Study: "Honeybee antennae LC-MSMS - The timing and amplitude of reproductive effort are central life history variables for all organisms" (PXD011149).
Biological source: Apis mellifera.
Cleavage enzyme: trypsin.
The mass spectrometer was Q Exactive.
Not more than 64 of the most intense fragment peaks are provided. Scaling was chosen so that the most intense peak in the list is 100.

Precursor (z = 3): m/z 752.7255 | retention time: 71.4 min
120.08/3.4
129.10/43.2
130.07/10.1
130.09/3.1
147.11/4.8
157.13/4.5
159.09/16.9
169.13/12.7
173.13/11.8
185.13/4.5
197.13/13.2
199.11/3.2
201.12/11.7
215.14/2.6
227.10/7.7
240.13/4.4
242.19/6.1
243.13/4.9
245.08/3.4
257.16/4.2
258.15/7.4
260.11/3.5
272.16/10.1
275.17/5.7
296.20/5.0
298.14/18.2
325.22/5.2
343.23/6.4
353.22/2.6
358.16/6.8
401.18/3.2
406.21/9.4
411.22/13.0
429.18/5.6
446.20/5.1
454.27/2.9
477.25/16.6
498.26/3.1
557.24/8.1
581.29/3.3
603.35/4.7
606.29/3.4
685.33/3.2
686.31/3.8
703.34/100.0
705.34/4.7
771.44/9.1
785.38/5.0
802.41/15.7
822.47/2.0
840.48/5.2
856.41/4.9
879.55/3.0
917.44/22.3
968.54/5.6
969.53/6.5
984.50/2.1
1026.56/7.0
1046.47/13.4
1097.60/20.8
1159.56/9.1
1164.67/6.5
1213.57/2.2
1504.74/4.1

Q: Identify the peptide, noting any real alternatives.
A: IKPVVDSTWALEDVPEAMQK - confident

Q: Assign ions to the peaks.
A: 129.10: y1-H2O | 130.09: y1-NH3 | 147.11: y1 | 157.13: int AL-CO | 159.09: immonium W | 169.13: int PV-CO | 185.13: int AL | 197.13: int PV | 199.11: int PE-CO | 215.14: int LE-CO | 227.10: int PE | 242.19: b2 | 243.13: int LE | 245.08: int ED | 257.16: y2-H2O | 258.15: y2-NH3 | 260.11: int MQ | 275.17: y2 | 296.20: int PVV | 298.14: int PEA | 325.22: int KPV | 358.16: int LED | 406.21: y3 | 411.22: int PVVD | 429.18: int PEAM | 446.20: int STWA | 477.25: y4 | 498.26: int PVVDS | 557.24: int PEAMQ | 606.29: y5 | 685.33: y6-H2O | 686.31: y6-NH3 | 703.34: y6 | 785.38: y7-NH3 | 802.41: y7 | 822.47: b8-H2O | 840.48: b8 | 917.44: y8 | 1026.56: b9 | 1046.47: y9 | 1097.60: b10 | 1159.56: y10 | 1213.57: y11-NH3
Probable co-eluting peptide: TVAVPVEKPVPVTVPVKVPVPVPAPYPVK (4+, m/z 751.46): 201.12: b2 | 272.16: b3 | 343.23: y3 | 603.35: y5 | 771.44: y7